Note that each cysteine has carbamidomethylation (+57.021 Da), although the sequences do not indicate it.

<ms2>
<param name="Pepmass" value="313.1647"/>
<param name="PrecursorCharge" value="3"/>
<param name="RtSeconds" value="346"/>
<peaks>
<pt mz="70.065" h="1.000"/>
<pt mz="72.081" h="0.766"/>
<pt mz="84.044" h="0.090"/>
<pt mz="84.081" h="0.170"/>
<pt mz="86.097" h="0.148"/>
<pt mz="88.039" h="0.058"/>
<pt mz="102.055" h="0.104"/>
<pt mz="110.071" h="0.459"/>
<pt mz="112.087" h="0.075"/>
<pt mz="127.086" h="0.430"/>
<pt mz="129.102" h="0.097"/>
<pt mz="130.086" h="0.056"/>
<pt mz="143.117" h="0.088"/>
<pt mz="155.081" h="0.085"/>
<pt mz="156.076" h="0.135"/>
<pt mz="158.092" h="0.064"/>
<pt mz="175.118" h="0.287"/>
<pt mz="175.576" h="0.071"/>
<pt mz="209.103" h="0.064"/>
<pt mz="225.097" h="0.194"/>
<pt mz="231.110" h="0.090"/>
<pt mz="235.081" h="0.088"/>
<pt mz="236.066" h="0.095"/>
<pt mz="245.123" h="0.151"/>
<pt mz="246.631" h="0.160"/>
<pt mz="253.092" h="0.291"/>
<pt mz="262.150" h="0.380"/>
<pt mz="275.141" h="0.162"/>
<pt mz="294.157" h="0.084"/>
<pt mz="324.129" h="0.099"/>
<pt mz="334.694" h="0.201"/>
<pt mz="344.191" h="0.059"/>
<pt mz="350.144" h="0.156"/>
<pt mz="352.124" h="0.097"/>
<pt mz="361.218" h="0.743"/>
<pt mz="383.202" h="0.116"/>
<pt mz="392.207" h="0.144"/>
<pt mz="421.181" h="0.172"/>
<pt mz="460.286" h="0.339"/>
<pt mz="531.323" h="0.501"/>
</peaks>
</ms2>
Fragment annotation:
- 72.081: Imm-V
- 86.097: Imm-L/I
- 112.087: Imm-R-NH3
- 155.081: b2-H2O+
- 158.092: y1-NH3+
- 175.118: y1+
- 344.191: y3-NH3+
- 361.218: y3+
- 383.202: y7++
- 531.323: y5+
Possible identities:
1) ATSM(ox)LGSVR	80%
Precursor neutral mass: 936.472 Da

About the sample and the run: The sample under study is from Mus musculus. Recorded for this sample: genotype: wild type; treatment: anti-DBT antibody pull-down. Proteolysis: trypsin. Note that the data were acquired on Q Exactive with HCD fragmentation.